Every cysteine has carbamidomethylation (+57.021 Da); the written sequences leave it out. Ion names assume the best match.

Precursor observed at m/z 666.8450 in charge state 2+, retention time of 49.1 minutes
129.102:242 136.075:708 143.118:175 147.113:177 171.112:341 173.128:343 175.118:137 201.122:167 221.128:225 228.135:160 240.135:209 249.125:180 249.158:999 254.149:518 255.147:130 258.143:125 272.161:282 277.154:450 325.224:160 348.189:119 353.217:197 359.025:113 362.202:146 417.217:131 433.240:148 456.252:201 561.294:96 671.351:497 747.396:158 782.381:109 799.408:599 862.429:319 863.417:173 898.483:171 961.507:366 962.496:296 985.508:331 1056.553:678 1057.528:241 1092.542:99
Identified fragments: 175.118 y1+ +R | 456.252 y4+ +PSP | 671.351 y7+ +GSA | 799.408 y8+ +Q | 898.483 y9+ +V | 985.508 y10+ +S | 1056.553 y11+ +A | 277.154 b2+ +YI | 348.189 b3+ +A | 255.147 y2-NH3+ | 782.381 y8-NH3+ | 417.217 b4-H2O+ | 249.158 a2+ | 228.135 int(VQ) | 240.135 int(ASV-H2O) | 254.149 int(IAS-H2O) | 258.143 int(ASV) | 272.161 int(IAS) | 136.075 immonium Y
Likeliest peptide: YIASVQGSAPSPR
Confidence: 99%
Competing matches: none
Mods: none; Formula: C58H93N17O19; Theoretical neutral mass: 1331.6834 Da; Error: -5.9 ppm; Share of listed intensity explained: 60%; Bond coverage: 7 of 12; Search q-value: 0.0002; Observed mass: 1331.675 Da; Residues whose order the peaks leave open: Y1-I2, G7-A9, P10-P12

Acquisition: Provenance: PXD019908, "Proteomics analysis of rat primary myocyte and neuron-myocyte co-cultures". Material from Rattus norvegicus was analysed. Enzyme used for proteolysis: trypsin. The peptides were measured on Q Exactive.